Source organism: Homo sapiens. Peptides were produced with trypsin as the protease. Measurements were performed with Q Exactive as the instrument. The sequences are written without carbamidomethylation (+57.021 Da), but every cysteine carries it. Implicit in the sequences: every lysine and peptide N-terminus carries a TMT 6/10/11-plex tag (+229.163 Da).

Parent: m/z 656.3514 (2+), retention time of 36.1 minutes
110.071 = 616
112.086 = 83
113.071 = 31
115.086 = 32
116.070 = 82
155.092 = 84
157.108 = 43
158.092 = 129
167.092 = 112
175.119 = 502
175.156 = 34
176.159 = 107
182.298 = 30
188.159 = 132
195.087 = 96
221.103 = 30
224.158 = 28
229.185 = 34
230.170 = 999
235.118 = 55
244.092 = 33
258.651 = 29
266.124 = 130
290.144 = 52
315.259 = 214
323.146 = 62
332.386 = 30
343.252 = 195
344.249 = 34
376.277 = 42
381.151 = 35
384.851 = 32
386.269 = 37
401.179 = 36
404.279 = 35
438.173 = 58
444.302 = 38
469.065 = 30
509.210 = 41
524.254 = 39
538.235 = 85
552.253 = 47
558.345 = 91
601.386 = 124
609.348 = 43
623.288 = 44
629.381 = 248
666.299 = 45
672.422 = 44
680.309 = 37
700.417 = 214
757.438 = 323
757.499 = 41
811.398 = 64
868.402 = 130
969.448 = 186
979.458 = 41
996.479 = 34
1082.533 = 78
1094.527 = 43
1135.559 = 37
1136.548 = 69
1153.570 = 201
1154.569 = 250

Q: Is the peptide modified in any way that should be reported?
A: Negative.

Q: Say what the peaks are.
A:
- y1, 175.119
- y2, 290.144
- y9, 868.402
- y10, 969.448
- b1, 343.252
- b2, 444.302
- b4, 558.345
- b5, 629.381
- b6, 700.417
- b7, 757.438
- y1-18, 157.108
- y1-17, 158.092
- y3-17, 401.179
- y4-17, 538.235
- y6-17, 666.299
- a1, 315.259
- a5, 601.386
- a6, 672.422
- int(GH-28), 167.092
- int(GH), 195.087
- int(QD), 244.092
- int(HQ), 266.124
- int(GHQ), 323.146
- int(HQD), 381.151
- int(GHQD), 438.173
- H immonium, 110.071
- R-17 immonium, 112.086
- intact tag, 230.170

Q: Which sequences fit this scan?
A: LTGGAAGHQDR
Certainty: very high
Could also be: none

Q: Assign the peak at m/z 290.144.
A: m/z 290.144 = y2; the last 2 residues (DR), charge 1+.

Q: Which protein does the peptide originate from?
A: Ly6/PLAUR domain-containing protein 3 (LYPD3, O95274), residues 296 to 306.

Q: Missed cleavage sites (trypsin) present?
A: There are none.